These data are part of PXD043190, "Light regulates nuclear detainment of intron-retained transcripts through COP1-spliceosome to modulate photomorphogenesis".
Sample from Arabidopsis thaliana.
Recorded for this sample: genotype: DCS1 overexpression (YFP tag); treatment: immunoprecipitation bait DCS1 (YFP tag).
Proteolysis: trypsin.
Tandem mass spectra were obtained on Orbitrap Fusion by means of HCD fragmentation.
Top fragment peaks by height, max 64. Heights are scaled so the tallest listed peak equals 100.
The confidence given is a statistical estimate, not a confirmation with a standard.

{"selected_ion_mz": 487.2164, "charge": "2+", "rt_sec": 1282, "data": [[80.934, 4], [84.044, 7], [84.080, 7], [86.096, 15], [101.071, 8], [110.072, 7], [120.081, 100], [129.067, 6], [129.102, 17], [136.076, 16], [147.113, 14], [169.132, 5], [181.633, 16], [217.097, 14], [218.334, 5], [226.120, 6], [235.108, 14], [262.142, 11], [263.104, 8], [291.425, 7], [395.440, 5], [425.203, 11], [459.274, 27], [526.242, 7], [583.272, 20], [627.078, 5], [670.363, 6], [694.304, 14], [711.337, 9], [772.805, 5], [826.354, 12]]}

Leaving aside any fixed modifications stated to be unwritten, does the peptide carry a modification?
No, there is none to report.

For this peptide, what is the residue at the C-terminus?
Lysine, i.e. K.

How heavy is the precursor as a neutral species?
It comes to 972.418 Da, via (m/z − 1.00728) × 2.

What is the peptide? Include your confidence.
{"FDQGTYDK": "99%"}

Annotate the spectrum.
84.044	immonium Q-NH3
84.080	immonium K-NH3
101.071	immonium Q
120.081	immonium F
129.102	y1-H2O
136.076	immonium Y
147.113	y1
235.108	a2
262.142	y2
263.104	b2
425.203	y3
526.242	y4
583.272	y5
694.304	y6-NH3
711.337	y6
826.354	y7

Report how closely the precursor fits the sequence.
Theory gives m/z 487.2167; the error is then -0.6 ppm.

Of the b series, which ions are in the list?
b2.

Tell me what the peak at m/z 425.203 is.
It is y3 at m/z 425.203: the last 3 residues (YDK), charge 1+.

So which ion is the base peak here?
That's immonium F at m/z 120.081, in other words the immonium ion of phenylalanine.